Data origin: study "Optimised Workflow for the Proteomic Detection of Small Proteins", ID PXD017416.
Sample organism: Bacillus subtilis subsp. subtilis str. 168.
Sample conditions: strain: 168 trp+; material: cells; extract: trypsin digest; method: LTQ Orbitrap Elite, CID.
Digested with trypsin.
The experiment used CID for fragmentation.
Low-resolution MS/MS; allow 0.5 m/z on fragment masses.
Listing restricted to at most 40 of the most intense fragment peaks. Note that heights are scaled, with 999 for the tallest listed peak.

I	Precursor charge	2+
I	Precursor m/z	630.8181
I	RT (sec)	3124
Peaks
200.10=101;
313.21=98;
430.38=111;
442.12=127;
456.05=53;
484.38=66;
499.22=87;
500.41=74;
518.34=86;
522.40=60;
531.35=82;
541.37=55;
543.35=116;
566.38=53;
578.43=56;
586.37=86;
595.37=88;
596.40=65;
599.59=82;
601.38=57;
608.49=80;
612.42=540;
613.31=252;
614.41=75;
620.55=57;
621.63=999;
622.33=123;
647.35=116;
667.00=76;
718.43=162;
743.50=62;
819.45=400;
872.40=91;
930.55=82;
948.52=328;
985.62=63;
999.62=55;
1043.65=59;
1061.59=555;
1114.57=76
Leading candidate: [Carbamidomethyl]-AALETAEEIEK
How sure: leaning
Neutral mass: 1259.622 Da
Matched peaks:
m/z 200.10: b2
m/z 313.21: b3
m/z 442.12: b4
m/z 518.34: y4
m/z 522.40: y9-H2O^2+
m/z 531.35: y9^2+
m/z 543.35: b5
m/z 586.37: a6
m/z 621.63: p-H2O^2+
m/z 647.35: y5
m/z 718.43: y6
m/z 743.50: b7
m/z 819.45: y7
m/z 872.40: b8
m/z 930.55: y8-H2O
m/z 948.52: y8
m/z 985.62: b9
m/z 1043.65: y9-H2O
m/z 1061.59: y9